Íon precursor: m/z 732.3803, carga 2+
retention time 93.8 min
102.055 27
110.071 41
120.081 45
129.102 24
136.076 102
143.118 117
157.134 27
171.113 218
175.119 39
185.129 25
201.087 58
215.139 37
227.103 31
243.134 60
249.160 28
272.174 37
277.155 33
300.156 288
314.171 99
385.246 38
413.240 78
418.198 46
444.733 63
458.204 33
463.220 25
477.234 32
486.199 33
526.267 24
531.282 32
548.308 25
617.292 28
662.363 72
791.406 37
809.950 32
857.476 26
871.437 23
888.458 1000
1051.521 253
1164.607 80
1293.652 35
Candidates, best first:
1) VAELYPEYNIPR (99%)
Modifications: none | Elemental formula: C68H102N16O20 | Monoisotopic mass: 1462.7456 Da | Matched intensity: 88% | Cleavages seen: 8 of 11
Interpreted peaks: y1 +R (175.12) | y2 +P (272.17) | y5 +YNI (662.36) | y6 +E (791.41) | y7 +P (888.46) | y7++ (444.73) | y8 +Y (1051.52) | y8++ (526.27) | y9 +L (1164.61) | y10 +E (1293.65) | b2 +VA (171.11) | b3 +E (300.16) | b4 +L (413.24) | y7-NH3 (871.44) | a2 (143.12) | a4 (385.25) | AE internal (201.09) | EL-CO internal (215.14) | PE internal (227.10) | EL internal (243.13) | LY-CO internal (249.16) | LY internal (277.16) | AEL internal (314.17) | AELY internal (477.23) | PEYNI internal (617.29) | immonium E (102.06) | immonium Y (136.08)

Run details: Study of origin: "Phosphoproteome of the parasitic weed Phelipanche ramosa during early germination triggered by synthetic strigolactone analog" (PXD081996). The sample: organism: Phelipanche ramosa; material: seeds. The proteins had been digested by trypsin. Fragment spectra were generated by HCD and measured on Orbitrap Exploris 240.